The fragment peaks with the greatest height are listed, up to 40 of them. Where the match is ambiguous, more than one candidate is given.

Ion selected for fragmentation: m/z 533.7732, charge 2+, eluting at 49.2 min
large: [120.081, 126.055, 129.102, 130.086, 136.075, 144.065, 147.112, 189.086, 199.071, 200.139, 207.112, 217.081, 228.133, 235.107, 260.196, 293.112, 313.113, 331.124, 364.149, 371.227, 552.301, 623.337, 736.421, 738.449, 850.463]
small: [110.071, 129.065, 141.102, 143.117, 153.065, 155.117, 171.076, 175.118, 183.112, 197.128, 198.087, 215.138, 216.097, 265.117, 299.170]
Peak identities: y(1)-H2O = 129.102; y(1)-NH3 = 130.086; Y immonium = 136.075; y(1) = 147.112; a(2) = 189.086; int(TN-H2O) = 198.087; b(2)-H2O = 199.071; int(NI-CO) = 200.139; int(AY-CO) = 207.112; int(TN) = 216.097; b(2) = 217.081; int(NI) = 228.133; int(AY) = 235.107; y(2) = 260.196; int(YE-CO) = 265.117; int(YE) = 293.112; int(NIA) = 299.170; b(3)-H2O = 313.113; b(3) = 331.124; int(AYE) = 364.149; y(3)-H2O = 371.227; y(4) = 552.301; y(5) = 623.337; y(6) = 736.421; y(7) = 850.463
Best candidate: DTNIAYEIK (almost certain)
Theoretical neutral mass: 1065.5342 Da; Precursor mass error: -2.2 ppm; Bonds covered: 6 of 8; Measured neutral mass: 1065.532 Da; Order not fixed by the main ion series: D1-T2, Y6-E7

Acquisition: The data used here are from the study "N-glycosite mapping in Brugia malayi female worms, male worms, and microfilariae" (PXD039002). The biological source of the sample is Brugia malayi. Sample details: material: microfilariae; time: microfilariae; treatment: PNGase F deglycosylation in 18O water; extract: total tryptic peptides (no enrichment). enzyme=trypsin. The spectra come from Q Exactive, and fragmentation was by HCD.